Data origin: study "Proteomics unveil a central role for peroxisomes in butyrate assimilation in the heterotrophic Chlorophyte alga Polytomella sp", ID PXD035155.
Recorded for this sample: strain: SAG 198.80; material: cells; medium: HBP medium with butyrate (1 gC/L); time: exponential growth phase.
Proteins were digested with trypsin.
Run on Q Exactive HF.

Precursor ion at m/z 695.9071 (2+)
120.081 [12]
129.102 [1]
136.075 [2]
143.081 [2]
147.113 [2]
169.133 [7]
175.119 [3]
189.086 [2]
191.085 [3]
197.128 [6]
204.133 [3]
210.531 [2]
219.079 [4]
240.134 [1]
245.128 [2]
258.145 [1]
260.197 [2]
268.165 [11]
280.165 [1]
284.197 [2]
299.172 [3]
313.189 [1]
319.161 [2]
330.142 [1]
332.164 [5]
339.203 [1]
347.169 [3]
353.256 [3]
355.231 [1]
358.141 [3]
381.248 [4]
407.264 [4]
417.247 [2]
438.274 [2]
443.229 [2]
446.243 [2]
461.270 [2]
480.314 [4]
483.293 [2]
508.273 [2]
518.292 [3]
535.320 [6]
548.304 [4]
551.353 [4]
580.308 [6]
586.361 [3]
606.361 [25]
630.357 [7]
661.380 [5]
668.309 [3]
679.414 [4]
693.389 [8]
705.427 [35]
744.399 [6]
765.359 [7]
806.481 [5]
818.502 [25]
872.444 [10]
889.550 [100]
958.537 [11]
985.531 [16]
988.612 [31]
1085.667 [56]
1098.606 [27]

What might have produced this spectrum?
1. ASFPVAIVAQFLK | 0.99

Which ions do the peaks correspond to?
{"147.11": "y1 +K", "260.20": "y2 +L", "407.26": "y3 +F", "535.32": "y4 +Q", "606.36": "y5 +A", "705.43": "y6 +V", "818.50": "y7 +I", "889.55": "y8 +A", "988.61": "y9 +V", "1085.67": "y10 +P", "129.10": "y1-H2O", "518.29": "y4-NH3", "169.13": "PV-CO internal", "197.13": "PV internal", "245.13": "FP internal", "268.17": "PVA internal", "284.20": "VAI internal", "299.17": "VAQ internal", "347.17": "AQF internal", "355.23": "AIVA internal", "381.25": "PVAI internal", "480.31": "PVAIV internal", "551.35": "PVAIVA internal", "120.08": "imm(F)"}

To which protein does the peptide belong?
Uncharacterized protein (PPAR00522_LOCUS5035, A0A7S0UX55, Polytomella parva), residues 188 to 200.

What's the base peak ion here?
The peak at m/z 889.550 comes from y8, that is, the last 8 residues (AIVAQFLK), charge 1+.